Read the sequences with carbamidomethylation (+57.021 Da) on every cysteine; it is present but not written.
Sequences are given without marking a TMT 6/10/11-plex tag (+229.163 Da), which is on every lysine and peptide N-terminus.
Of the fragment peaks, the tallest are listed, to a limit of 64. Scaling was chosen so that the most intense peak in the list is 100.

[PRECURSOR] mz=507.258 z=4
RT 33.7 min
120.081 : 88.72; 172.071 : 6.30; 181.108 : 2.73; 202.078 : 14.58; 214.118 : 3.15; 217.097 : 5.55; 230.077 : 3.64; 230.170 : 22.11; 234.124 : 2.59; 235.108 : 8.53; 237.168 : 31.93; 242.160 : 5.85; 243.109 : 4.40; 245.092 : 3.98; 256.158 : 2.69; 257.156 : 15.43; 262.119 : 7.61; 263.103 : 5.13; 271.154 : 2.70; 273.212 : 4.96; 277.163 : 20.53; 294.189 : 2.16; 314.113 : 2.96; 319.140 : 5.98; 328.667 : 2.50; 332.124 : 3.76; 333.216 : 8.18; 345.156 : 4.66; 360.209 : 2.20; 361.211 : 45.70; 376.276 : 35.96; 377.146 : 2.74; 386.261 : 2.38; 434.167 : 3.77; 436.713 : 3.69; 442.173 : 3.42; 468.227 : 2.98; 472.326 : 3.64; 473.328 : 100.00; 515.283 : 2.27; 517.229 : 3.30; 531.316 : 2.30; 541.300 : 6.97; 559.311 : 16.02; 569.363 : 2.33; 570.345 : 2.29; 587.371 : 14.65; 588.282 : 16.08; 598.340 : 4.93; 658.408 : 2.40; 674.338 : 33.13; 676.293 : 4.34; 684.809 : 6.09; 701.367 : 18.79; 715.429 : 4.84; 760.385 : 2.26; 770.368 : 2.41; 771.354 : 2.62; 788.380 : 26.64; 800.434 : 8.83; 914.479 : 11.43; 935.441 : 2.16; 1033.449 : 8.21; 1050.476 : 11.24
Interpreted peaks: 120.081 [Imm-F]; 361.211 [b1]; 376.276 [y1]; 674.338 [b4]; 788.380 [b5]; 230.170 [whole tag]; 559.311 [b3]; 1050.476 [b7]; 235.108 [int FD-CO]; 1033.449 [b7-NH3]; 333.216 [a1]; 262.119 [int NF]; 541.300 [b3-H2O]; 172.071 [int NG]; 319.140 [int FNG]; 263.103 [int FD]; 715.429 [y5]; 434.167 [int DFNG]; 230.077 [int DN]; 377.146 [int DNF]; 771.354 [b5-NH3]; 234.124 [int NF-CO]; 770.368 [b5-H2O]; 658.408 [y4]; 531.316 [a3]; 760.385 [a5]; 935.441 [b6]
Call: MPTDNFDFNGPNAK
Estimated probability: 99%
Mods: only the fixed ones
Calculated mass: 2025.0032 Da
Protein match: DUF4270 family protein (EG352_19735, A0AAD0YYS4)
Observed mass: 2025.003 Da

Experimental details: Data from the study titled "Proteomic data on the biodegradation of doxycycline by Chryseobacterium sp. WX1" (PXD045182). The sample was taken from Chryseobacterium sp. P567. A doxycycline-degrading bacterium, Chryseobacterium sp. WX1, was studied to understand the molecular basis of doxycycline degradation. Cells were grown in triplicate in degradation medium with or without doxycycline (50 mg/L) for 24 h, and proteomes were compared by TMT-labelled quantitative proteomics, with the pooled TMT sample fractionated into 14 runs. Conditions of this sample: strain: WX1; material: cells; time: 24 h; medium: doxycycline degradation medium. Protease used: trypsin. Fragmentation: HCD; instrument: Orbitrap Exploris 480.